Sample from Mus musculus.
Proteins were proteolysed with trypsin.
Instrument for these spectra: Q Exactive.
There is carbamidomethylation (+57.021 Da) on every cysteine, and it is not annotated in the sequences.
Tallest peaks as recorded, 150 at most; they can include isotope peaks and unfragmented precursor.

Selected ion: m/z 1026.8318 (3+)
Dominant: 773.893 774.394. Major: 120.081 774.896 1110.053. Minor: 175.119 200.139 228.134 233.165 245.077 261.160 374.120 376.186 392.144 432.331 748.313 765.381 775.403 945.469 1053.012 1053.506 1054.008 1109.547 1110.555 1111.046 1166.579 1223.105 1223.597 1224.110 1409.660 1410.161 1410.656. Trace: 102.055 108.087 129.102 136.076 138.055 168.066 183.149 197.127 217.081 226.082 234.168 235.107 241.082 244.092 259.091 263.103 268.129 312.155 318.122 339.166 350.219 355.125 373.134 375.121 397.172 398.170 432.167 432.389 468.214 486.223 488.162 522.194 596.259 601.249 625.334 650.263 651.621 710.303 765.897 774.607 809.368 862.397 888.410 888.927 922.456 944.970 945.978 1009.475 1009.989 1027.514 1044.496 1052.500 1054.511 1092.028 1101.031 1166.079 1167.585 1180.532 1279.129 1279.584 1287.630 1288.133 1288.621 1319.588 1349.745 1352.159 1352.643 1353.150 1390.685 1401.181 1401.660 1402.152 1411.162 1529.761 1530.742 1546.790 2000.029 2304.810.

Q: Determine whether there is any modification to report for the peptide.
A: No, there is none to report.

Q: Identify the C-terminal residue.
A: Arginine (R)

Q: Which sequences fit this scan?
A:
#1 IFDEENILSELNDPLREEIVNFNCR: confident, 99%

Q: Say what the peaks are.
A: 773.893: y12²⁺ | 774.394: y12²⁺ isotope | 120.081: immonium F | 774.896: y12²⁺ 2nd isotope | 1110.053: y18²⁺ isotope | 1053.012: y17²⁺ | 233.165: a2 | 1109.547: y18²⁺ | 1053.506: y17²⁺ isotope | 1110.555: y18²⁺ 2nd isotope | 1054.008: y17²⁺ 2nd isotope | 175.119: y1 | 775.403: y12²⁺ 3rd isotope | 245.077: internal-DE | 261.160: b2 | 1409.660: y23²⁺ | 374.120: internal-DEE | 1223.105: y20²⁺ | 376.186: b3 | 765.381: y12-NH3²⁺ | 200.139: internal-NI-CO | 1166.579: y19²⁺ isotope | 1223.597: y20²⁺ isotope | 1410.161: y23²⁺ isotope | 392.144: internal-FDE | 1410.656: y23²⁺ 2nd isotope | 945.469: y15²⁺ isotope | 748.313: b6 | 228.134: internal-NI | 244.092: internal-EN | 710.303: y5 | 217.081: internal-SE | 488.162: internal-DEEN | 1101.031: y18-NH3²⁺ | 1166.079: y19²⁺ | 1288.133: y21²⁺ isotope | 944.970: y15²⁺ | 373.134: internal-EEN | 809.368: y6 | 432.167: y3-NH3 | 922.456: y7 | 226.082: internal-EN-H2O | 241.082: internal-EE-H2O | 259.091: internal-EE | 263.103: internal-FD | 1054.511: y17²⁺ 3rd isotope | 1352.159: y22²⁺ | 235.107: internal-FD-CO | 1411.162: y23²⁺ 3rd isotope | 1009.475: y16²⁺ | 596.259: y4 | 1044.496: b9-NH3 | 234.168: a2 isotope | 1546.790: y12 | 945.978: y15²⁺ 2nd isotope | 1180.532: y9 | 1279.129: y21-NH3²⁺ | 1529.761: y12-NH3 | 318.122: y2-NH3 | 355.125: internal-EEN-H2O | 102.055: immonium E | 1287.630: y21²⁺ | 375.121: internal-DEE isotope

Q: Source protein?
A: Potassium/sodium hyperpolarization-activated cyclic nucleotide-gated channel 1 (Hcn1, O88704), residues 432 to 456.

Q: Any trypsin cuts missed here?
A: Missed cleavage count: 1; located after R16.

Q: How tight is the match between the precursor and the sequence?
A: Using the theoretical m/z of 1026.8327, one obtains an error of -0.9 ppm.